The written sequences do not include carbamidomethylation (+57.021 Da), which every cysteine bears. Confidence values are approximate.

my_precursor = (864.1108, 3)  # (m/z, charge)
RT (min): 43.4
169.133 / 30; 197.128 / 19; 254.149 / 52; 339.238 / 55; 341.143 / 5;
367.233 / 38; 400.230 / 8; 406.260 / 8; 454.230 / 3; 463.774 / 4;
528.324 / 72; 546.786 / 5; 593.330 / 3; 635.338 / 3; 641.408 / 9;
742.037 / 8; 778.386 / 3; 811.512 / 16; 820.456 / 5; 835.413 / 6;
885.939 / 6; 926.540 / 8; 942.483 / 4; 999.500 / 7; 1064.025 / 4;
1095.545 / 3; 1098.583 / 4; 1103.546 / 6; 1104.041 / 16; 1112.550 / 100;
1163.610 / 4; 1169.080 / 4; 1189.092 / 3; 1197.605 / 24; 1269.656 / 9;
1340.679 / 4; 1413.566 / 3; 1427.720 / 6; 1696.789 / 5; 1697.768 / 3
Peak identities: 169.13 is a2, 197.13 is b2, 254.15 is b3, 339.24 is a4, 341.14 is int. PEN, 367.23 is b4, 406.26 is y7++, 454.23 is int. LPEN, 463.77 is y8++, 528.32 is y4, 593.33 is b6, 641.41 is y5, 778.39 is y16++, 811.51 is y7, 820.46 is b8, 835.41 is y17++, 885.94 is y18++, 926.54 is y8, 942.48 is y19++, 999.50 is y20++, 1064.03 is y21++, 1098.58 is y10, 1103.55 is y22-H2O++, 1104.04 is y22-NH3++, 1112.55 is y22++, 1163.61 is b12, 1169.08 is y23++, 1189.09 is y24-NH3++, 1197.61 is y24++, 1269.66 is y12, 1340.68 is y13, 1427.72 is y14
Best match: PVGLPENLTNGASAGNGDDGLIPQRK
Match probability: 0.99
Modified residues: none
Chemical formula: C109H180N34O39
Theoretical neutral mass: 2589.3147 Da
Matched intensity: 93%
Bonds covered: 17 of 25
Observed mass: 2589.311 Da
Residues whose order the peaks leave open: P1-V2, G11-A12, G15-N16, G17-D18, G20-L21, P23-K26

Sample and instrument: organism=Homo sapiens. Spectra were acquired by HCD fragmentation.